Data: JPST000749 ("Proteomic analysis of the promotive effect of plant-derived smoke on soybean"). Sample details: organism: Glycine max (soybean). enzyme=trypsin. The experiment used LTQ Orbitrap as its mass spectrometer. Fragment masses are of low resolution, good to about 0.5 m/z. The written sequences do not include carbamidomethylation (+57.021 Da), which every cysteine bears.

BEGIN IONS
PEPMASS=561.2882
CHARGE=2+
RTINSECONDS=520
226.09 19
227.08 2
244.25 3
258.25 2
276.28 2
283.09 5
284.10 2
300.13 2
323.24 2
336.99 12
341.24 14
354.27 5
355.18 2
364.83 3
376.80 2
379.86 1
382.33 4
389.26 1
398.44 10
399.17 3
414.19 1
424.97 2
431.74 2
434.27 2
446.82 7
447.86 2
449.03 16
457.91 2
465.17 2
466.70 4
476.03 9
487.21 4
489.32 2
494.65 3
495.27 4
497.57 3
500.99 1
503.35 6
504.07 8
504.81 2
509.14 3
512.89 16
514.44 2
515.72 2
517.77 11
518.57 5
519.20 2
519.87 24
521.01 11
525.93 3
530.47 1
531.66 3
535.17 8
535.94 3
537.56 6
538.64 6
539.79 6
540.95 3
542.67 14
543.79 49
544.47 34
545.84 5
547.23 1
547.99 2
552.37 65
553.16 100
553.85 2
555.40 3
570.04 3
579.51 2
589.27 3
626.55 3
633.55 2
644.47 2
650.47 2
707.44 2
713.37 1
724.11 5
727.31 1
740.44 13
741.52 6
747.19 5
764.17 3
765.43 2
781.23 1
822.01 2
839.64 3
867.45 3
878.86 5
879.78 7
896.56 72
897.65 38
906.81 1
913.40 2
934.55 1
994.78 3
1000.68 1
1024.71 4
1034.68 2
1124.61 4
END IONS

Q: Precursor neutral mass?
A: 1120.562 Da, obtained as 2 × (m/z − 1.00728).

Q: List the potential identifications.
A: PQGVNNNGPPK
Confidence: firm, 99%

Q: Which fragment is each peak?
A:
* 226.09 = b2
* 244.25 = y2
* 323.24 = y3-H2O
* 341.24 = y3
* 354.27 = a4
* 382.33 = b4
* 398.44 = y4
* 449.03 = y9++
* 495.27 = y5-NH3
* 512.89 = y10++
* 552.37 = precursor-H2O++
* 553.16 = precursor-NH3++
* 707.44 = b7-NH3
* 740.44 = y7
* 741.52 = y7 iso1
* 896.56 = y9
* 897.65 = y9 iso1